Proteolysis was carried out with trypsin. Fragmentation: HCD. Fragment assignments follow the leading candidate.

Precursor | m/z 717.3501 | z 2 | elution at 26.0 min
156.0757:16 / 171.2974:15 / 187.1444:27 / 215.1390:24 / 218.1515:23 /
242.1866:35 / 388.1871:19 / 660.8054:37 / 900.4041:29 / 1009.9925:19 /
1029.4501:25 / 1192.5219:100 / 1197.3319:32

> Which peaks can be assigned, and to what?
218.1515: y2, 242.1866: b2, 660.8054: y10^2, 900.4041: y7, 1029.4501: y8, 1192.5219: y9

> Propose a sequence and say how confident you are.
LKYENFEEYAK [99%]